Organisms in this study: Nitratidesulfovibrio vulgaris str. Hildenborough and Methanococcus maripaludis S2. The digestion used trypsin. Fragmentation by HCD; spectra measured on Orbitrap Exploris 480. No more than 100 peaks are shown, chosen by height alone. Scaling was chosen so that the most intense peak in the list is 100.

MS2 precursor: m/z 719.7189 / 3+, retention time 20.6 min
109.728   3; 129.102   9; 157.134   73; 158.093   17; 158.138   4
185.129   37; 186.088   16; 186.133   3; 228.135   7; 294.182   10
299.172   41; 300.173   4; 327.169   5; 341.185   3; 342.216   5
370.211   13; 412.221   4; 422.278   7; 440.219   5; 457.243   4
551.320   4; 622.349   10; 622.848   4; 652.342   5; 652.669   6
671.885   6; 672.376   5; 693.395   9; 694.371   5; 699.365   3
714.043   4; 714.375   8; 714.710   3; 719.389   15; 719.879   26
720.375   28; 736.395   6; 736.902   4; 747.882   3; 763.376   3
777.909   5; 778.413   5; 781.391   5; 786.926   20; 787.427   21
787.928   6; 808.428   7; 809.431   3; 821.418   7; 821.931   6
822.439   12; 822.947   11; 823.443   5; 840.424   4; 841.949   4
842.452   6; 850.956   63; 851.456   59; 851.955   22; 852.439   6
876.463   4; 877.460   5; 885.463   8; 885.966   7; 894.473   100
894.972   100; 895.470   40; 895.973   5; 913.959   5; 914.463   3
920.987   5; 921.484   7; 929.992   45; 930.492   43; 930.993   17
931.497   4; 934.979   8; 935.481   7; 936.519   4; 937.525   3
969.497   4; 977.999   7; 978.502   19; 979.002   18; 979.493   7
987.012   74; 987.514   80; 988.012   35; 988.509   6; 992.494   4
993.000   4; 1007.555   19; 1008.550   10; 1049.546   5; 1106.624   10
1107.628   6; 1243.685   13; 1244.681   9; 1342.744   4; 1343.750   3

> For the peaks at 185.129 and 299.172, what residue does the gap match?
Subtraction gives 114.043, which matches the residue mass of asparagine (N) (114.043).

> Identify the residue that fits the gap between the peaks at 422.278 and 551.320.
Taking the difference yields 129.042, in agreement with glutamate (E), residue mass 129.043.

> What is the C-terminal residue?
K = lysine.

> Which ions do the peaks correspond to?
294.182 (y2), 422.278 (y3), 551.320 (y4), 693.395 (y6), 808.428 (y7), 936.519 (y8), 1007.555 (y9), 1106.624 (y10), 1243.685 (y11), 1342.744 (y12), 671.885 (y12²⁺), 736.395 (y13²⁺), 786.926 (y14²⁺), 822.439 (y15²⁺), 850.956 (y16²⁺), 894.473 (y17²⁺), 929.992 (y18²⁺), 987.012 (y19²⁺), 185.129 (b2), 299.172 (b3), 370.211 (b4), 457.243 (b5), 129.102 (y1-H2O), 778.413 (y14-NH3²⁺), 841.949 (y16-H2O²⁺), 885.463 (y17-H2O²⁺), 920.987 (y18-H2O²⁺), 921.484 (y18-NH3²⁺), 977.999 (y19-H2O²⁺), 978.502 (y19-NH3²⁺), 440.219 (b5-NH3), 157.134 (a2), 342.216 (a4), 714.043 (p-NH3³⁺), 158.093 (internal NA-CO), 186.088 (internal NA), 228.135 (internal LN), 158.138 (a2 isotope), 186.133 (b2 isotope), 300.173 (b3 isotope), 714.375 (p-NH3³⁺ isotope), 714.710 (p-NH3³⁺ 2nd isotope), 736.902 (y13²⁺ isotope), 787.427 (y14²⁺ isotope), 787.928 (y14²⁺ 2nd isotope), 809.431 (y7 isotope), 822.947 (y15²⁺ isotope), 823.443 (y15²⁺ 2nd isotope), 842.452 (y16-H2O²⁺ isotope), 851.456 (y16²⁺ isotope), 851.955 (y16²⁺ 2nd isotope), 885.966 (y17-H2O²⁺ isotope), 894.972 (y17²⁺ isotope), 895.470 (y17²⁺ 2nd isotope), 895.973 (y17²⁺ 3rd isotope), 930.492 (y18²⁺ isotope), 930.993 (y18²⁺ 2nd isotope), 931.497 (y18²⁺ 3rd isotope), 937.525 (y8 isotope), 979.002 (y19-NH3²⁺ isotope), 987.514 (y19²⁺ isotope), 988.012 (y19²⁺ 2nd isotope), 988.509 (y19²⁺ 3rd isotope), 1008.550 (y9 isotope), 1107.628 (y10 isotope), 1244.681 (y11 isotope), 1343.750 (y12 isotope)

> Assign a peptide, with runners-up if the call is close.
ALNASGATEVHVAKDAAEKFK
Match probability: 99%
Alternative assignments: none